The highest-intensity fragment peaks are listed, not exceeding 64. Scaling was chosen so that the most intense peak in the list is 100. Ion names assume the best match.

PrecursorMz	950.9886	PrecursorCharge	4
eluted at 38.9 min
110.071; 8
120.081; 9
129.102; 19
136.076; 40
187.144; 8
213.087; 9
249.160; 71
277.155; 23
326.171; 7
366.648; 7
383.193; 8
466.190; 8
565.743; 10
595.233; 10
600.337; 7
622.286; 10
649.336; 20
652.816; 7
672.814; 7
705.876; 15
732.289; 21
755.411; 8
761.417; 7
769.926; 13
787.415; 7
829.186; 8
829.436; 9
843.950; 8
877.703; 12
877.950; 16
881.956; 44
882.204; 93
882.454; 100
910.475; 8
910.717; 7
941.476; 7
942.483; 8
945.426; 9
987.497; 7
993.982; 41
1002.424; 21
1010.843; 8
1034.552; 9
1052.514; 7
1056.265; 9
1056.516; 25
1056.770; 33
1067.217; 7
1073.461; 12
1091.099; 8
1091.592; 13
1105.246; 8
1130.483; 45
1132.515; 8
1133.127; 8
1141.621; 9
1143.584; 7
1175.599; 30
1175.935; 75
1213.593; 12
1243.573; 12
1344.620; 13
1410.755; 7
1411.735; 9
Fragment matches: 466.190: y4; 595.233: y5 +E; 732.289: y6 +H; 366.648: y6 2+; 1002.424: y9 +GNV; 1073.461: y10 +A; 1130.483: y11 +G; 565.743: y11 2+; 1243.573: y12 +L; 622.286: y12 2+; 1344.620: y13 +T; 672.814: y13 2+; 993.982: y19 2+; 1067.217: y31 3+; 1175.599: y34 3+ +PDL; 881.956: y34 4+; 277.155: b2 +YL; 787.415: b15 2+; 843.950: b16 2+ +L; 249.160: a2; 326.171: int. LPD; 383.193: int. PDLG; 110.071: imm(H); 120.081: imm(F); 136.076: imm(Y); 882.204: y34 4+ M+1; 882.454: y34 4+ M+2; 1175.935: y34 3+ M+1
Hits: {"YLPDLGIAHHTIGNALKPGDLFLTLGAGNVHECGMR": "probable, 90%"}
Modifications: none | Error: -1.0 ppm | Explained intensity: 66% | Bond coverage: 13 of 35 | Species: Akkermansia muciniphila | Precursor neutral mass: 3799.925 Da

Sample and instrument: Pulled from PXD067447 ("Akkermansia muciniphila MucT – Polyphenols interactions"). Biological source: Akkermansia muciniphila ATCC BAA-835. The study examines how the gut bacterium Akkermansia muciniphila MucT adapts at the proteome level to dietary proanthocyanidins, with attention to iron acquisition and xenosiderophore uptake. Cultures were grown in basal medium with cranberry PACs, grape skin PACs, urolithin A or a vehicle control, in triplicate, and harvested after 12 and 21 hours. Conditions of this sample: strain: MucT (ATCC BAA-835); material: cells; medium: basal medium; treatment: vehicle control; time: 21 h. The peptides result from digestion with trypsin. Instrument: Orbitrap Exploris 480, HCD.